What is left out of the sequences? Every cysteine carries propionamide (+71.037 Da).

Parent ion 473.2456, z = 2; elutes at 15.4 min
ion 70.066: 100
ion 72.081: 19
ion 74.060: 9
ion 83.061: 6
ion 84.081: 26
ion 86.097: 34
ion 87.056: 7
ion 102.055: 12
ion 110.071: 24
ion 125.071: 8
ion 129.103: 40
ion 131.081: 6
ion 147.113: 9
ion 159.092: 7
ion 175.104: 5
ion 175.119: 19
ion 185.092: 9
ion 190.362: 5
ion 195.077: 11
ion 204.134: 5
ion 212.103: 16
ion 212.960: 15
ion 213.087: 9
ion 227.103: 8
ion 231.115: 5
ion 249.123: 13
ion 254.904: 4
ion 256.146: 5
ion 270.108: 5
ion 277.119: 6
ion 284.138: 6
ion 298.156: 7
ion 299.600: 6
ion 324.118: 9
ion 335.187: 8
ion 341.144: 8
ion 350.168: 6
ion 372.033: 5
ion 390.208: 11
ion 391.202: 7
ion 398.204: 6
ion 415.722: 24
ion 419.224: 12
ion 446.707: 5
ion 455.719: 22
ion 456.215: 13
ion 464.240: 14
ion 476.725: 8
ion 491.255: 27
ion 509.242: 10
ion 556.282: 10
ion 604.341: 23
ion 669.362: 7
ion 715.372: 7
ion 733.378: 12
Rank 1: NPEITTNR as its M+1 isotope
Match probability: 90%
Alternatives: EFLHSQGK (confidence 5%)
Formula: C38H65N13O15; Calculated monoisotopic mass: 943.4723 Da; Explained intensity: 47%; Cleavages seen: 6 of 7; Observed mass: 944.477 Da (M+1 peak); Order not fixed by the main ion series: T6-N7
Peaks accounted for for the first candidate: [(70.066, "imm. P"), (86.097, "imm. L/I"), (491.255, "y(4)+"), (415.722, "y(7)++"), (604.341, "y(5)+"), (175.119, "y(1)+"), (212.103, "b(2)+"), (733.378, "y(6)+"), (102.055, "imm. E"), (390.208, "y(3)+"), (195.077, "b(2)-NH3+"), (324.118, "b(3)-NH3+"), (74.060, "imm. T"), (227.103, "PE internal"), (341.144, "b(3)+"), (715.372, "y(6)-H2O+"), (87.056, "a(1)+")]

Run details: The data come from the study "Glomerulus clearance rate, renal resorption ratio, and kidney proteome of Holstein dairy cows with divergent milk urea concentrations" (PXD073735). The sample was prepared from Bos taurus. Experimental condition: strain: German Holstein; material: kidney cortex and medulla; medium: total mixed ration, 15% crude protein. The sample was digested using trypsin. Spectra were acquired on Q Exactive HF.